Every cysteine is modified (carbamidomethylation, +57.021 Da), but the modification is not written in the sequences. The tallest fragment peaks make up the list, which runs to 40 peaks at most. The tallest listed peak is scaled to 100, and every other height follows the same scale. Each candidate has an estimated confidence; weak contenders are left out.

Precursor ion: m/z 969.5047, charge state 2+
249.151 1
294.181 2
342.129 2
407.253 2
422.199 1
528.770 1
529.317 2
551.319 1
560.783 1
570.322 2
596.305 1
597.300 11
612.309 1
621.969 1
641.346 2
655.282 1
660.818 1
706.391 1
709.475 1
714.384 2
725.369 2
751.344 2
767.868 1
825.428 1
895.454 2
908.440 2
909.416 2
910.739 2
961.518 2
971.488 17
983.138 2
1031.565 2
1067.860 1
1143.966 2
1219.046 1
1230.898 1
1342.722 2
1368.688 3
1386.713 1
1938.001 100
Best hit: VRPEDPVDFLAEYLFK - 0.90
Modifications: none
Calculated mass: 1936.9935 Da
Mass error: +0.7 ppm
Bond coverage: 4 of 15
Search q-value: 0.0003
From protein: Adenylate kinase 7 (Ak7, Q9D2H2)
Residues: 593-608
Taxon: Mus musculus
Measured neutral mass: 1936.995 Da
Stretches of unproven order: V1-D5, P6-D8, F9-E12, Y13-L14, F15-K16
Fragment annotation:
249.151 1 ?
294.181 2 y(2)
342.129 2 ?
407.253 2 ?
422.199 1 ?
528.770 1 ?
529.317 2 ?
551.319 1 ?
560.783 1 ?
570.322 2 y(4)
596.305 1 ?
597.300 11 b(5)
612.309 1 ?
621.969 1 ?
641.346 2 ?
655.282 1 ?
660.818 1 ?
706.391 1 ?
709.475 1 ?
714.384 2 ?
725.369 2 ?
751.344 2 ?
767.868 1 ?
825.428 1 ?
895.454 2 ?
908.440 2 b(8)
909.416 2 ?
910.739 2 ?
961.518 2 ?
971.488 17 ?
983.138 2 ?
1031.565 2 ?
1067.860 1 ?
1143.966 2 ?
1219.046 1 ?
1230.898 1 ?
1342.722 2 ?
1368.688 3 b(12)
1386.713 1 ?
1938.001 100 precursor

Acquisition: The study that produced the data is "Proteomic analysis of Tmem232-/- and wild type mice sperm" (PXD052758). Sample: Mus musculus. Conditions of this sample: material: sperm from caudal epididymis; time: 8 weeks old; multiplexed genotypes: Tmem232 knockout and wild type. Proteolysis was carried out with trypsin. Instrument for these spectra: timsTOF Pro. Fragment peaks have been charge-reduced to 1+ wherever their charge could be determined.